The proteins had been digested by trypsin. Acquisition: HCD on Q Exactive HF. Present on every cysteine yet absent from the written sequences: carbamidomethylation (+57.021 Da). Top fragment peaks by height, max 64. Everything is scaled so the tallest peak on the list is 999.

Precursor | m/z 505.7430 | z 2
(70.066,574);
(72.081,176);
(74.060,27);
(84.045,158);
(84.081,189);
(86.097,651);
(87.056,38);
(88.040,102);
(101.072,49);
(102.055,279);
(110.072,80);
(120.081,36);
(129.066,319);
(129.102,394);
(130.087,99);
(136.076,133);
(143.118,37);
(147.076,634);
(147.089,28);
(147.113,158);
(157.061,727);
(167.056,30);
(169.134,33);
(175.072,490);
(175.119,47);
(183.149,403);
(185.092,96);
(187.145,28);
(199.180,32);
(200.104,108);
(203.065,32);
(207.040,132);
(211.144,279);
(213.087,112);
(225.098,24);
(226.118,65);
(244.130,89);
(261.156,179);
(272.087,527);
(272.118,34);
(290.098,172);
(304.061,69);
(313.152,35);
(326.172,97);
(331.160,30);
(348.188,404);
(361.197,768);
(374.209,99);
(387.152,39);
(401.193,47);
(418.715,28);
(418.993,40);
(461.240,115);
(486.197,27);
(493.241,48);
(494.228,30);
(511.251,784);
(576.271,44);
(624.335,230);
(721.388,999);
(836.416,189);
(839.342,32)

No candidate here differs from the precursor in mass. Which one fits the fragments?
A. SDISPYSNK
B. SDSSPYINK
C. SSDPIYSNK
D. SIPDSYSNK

Result: C, SSDPIYSNK.

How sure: 99%
Marked peaks:
70.066 → imm. P
84.081 → imm. K-NH3
86.097 → imm. L/I
87.056 → imm. N
88.040 → imm. D
129.102 → y(1)-H2O
130.087 → y(1)-NH3
136.076 → imm. Y
147.076 → a(2)
147.113 → y(1)
157.061 → b(2)-H2O
175.072 → b(2)
183.149 → int PI-CO
185.092 → int DP-CO
203.065 → int SD
211.144 → int PI
213.087 → int DP
244.130 → y(2)-NH3
261.156 → y(2)
272.087 → b(3)-H2O
290.098 → b(3)
326.172 → int DPI
331.160 → y(3)-NH3
348.188 → y(3)
361.197 → y(6)^2
374.209 → int PIY
387.152 → b(4)
418.715 → y(7)^2
461.240 → int PIYS
493.241 → y(4)-H2O
494.228 → y(4)-NH3
511.251 → y(4)
624.335 → y(5)
721.388 → y(6)
836.416 → y(7)